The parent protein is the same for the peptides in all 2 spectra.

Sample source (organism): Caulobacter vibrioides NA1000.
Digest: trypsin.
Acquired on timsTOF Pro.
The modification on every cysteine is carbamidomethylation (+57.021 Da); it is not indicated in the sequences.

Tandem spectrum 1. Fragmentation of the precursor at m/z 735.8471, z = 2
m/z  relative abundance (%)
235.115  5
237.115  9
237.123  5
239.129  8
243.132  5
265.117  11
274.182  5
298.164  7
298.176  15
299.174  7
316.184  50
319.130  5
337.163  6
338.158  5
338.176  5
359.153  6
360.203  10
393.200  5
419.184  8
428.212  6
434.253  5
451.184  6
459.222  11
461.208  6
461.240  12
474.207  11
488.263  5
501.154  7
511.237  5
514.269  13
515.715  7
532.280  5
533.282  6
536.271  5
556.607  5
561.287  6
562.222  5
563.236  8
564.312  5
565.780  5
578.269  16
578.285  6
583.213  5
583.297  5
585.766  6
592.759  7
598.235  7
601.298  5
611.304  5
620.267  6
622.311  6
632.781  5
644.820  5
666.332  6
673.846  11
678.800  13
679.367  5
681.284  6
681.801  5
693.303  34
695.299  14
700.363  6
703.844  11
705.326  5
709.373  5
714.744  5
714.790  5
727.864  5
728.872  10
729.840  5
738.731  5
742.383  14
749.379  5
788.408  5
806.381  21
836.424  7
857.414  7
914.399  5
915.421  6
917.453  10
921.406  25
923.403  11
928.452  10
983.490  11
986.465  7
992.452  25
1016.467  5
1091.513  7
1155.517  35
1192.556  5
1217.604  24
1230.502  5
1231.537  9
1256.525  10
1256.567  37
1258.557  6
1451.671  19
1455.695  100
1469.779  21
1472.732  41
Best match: TITYADLDAM(ox)ANR [99%]
Interpreted peaks: 316.184 [b3], 1256.567 [y11], 1155.517 [y10], 693.303 [y6], 992.452 [y9], 921.406 [y8], 806.381 [y7], 578.269 [y5], 298.176 [b3-H2O], 742.383 [y7-CH4SO], 461.240 [b4-H2O], 928.452 [y9-CH4SO], 360.203 [y3], 1091.513 [y10-CH4SO], 857.414 [y8-CH4SO], 451.184 [int(TYAD)], 620.267 [y11-NH3++], 461.208 [y8++], 1192.556 [y11-CH4SO], 532.280 [b5-H2O]

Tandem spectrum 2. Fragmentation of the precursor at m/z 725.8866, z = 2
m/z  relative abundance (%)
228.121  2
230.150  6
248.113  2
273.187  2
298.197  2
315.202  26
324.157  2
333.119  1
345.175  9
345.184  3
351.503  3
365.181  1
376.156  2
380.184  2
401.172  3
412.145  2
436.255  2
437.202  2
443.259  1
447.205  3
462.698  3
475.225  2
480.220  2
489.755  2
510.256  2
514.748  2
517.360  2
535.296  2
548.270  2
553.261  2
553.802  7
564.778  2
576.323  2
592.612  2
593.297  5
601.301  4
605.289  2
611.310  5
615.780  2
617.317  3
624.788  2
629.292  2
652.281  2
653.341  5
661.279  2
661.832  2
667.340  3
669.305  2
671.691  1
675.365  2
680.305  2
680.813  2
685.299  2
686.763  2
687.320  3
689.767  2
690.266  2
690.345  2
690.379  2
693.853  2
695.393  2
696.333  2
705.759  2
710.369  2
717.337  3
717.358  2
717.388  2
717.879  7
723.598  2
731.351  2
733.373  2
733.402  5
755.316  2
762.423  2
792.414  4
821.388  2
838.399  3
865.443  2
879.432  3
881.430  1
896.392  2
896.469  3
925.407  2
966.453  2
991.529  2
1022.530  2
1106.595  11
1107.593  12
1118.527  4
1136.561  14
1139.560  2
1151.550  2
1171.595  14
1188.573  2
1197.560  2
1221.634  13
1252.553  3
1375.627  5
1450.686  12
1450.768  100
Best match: TKDPLYFRDPAK [99%]
Interpreted peaks: 1450.768 [p], 315.202 [y3], 1136.561 [b9], 1221.634 [y10], 1107.593 [y9 iso1], 1106.595 [y9], 345.175 [b3], 553.802 [y9++], 230.150 [b2], 733.402 [y6], 611.310 [y10++], 896.469 [y7], 879.432 [y7-NH3], 617.317 [b10++], 675.365 [y11++], 865.443 [b7], 991.529 [y8-H2O], 717.388 [p-NH3++]

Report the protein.
Very-long-chain acyl-CoA synthetase (CCNA_02384, A0A0H3CAI6).

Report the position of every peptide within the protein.
TITYADLDAMANR (58-70), TKDPLYFRDPAK (565-576).

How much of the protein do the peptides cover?
Coverage by residue: 25 of 596 (4%).